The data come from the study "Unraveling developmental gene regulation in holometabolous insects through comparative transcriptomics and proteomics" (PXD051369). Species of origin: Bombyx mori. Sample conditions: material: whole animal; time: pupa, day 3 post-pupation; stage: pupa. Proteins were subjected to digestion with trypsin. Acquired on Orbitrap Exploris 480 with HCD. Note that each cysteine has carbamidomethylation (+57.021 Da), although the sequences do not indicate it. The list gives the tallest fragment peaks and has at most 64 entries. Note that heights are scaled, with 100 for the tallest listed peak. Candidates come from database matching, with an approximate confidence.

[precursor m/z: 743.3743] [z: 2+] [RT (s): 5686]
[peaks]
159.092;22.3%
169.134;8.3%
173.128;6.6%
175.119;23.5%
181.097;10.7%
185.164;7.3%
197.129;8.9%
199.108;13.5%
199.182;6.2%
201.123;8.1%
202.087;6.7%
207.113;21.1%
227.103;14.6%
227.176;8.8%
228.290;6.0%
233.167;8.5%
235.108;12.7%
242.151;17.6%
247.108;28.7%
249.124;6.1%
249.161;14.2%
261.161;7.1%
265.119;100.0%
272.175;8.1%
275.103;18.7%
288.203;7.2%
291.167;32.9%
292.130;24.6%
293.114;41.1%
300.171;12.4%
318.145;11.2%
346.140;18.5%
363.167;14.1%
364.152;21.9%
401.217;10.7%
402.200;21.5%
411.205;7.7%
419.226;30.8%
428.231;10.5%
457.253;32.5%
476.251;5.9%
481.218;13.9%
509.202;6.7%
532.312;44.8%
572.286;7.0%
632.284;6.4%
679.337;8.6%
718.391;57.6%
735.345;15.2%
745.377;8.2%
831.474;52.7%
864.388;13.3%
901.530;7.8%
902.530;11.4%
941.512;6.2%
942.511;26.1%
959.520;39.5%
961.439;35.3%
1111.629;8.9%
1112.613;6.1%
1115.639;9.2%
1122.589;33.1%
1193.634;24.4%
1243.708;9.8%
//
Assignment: EYAYQLWLQGSK - 99%
Modified residues: none
Chemical formula: C70H100N16O20
Theoretical neutral mass: 1484.7300 Da
Measured neutral mass: 1484.734 Da
Stretches of unproven order: E1-Y2, Y4-Q5, G10-K12
Peaks accounted for: {"159.092": "Imm-W", "207.113": "int YA-CO", "235.108": "int YA", "242.151": "int QL", "265.119": "a2+", "272.175": "int LW-CO", "275.103": "b2-H2O+", "291.167": "y3+", "292.130": "int YQ", "293.114": "b2+", "300.171": "int LW", "346.140": "b3-H2O+", "363.167": "int AYQ", "364.152": "b3+", "401.217": "y4-H2O+", "402.200": "y4-NH3+", "419.226": "y4+", "428.231": "int QLW", "476.251": "int AYQL", "509.202": "b4-H2O+", "532.312": "y5+", "718.391": "y6+", "831.474": "y7+", "942.511": "y8-NH3+", "1122.589": "y9+", "1193.634": "y10+"}